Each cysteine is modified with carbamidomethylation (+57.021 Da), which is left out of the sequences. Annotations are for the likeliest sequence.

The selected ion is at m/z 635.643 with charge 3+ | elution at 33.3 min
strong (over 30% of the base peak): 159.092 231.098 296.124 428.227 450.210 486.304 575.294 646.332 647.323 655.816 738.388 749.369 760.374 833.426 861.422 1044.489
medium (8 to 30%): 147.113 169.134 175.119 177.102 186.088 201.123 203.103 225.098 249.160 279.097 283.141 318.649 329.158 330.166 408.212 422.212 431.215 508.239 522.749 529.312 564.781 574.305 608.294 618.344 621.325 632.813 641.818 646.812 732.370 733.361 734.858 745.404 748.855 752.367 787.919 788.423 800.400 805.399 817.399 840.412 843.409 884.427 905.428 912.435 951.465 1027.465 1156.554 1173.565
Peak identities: [(159.092, "immonium W"), (186.088, "internal AN"), (279.097, "y2-NH3+"), (296.124, "y2+"), (329.158, "b3+"), (422.212, "b8-H2O++"), (428.227, "b4+"), (431.215, "b8++"), (450.210, "internal PGSAH"), (522.749, "y9++"), (575.294, "b5+"), (646.332, "b6+"), (646.812, "b13-H2O++"), (655.816, "b13++"), (748.855, "b14++"), (760.374, "b7+"), (805.399, "b15++"), (833.426, "a8+"), (843.409, "b8-H2O+"), (861.422, "b8+"), (1027.465, "y9-NH3+"), (1044.489, "y9+"), (1173.565, "b12+")]
Candidates: {"RGDVFANTPGSAHWIYN": "99%"}
Modifications: none | Elemental formula: C86H121N25O25 | Bond coverage: 10 of 16 | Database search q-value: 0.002 | Precursor neutral mass: 1903.907 Da | Termini: one end was not made by the enzyme | Order taken from the database: R1-D3, P9-A12, Y16-N17

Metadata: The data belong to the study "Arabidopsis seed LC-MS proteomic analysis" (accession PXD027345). This sample is of Arabidopsis thaliana origin. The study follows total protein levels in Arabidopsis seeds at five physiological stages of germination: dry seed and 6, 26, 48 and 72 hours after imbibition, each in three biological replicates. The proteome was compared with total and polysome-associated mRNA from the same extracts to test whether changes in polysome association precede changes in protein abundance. Conditions of this sample: strain: Columbia-0; material: germinating seeds; genotype: wild type; extract: total protein, chloroform/methanol precipitation, tryptic digest. The proteins underwent trypsin digestion. Setup: Q Exactive HF, HCD.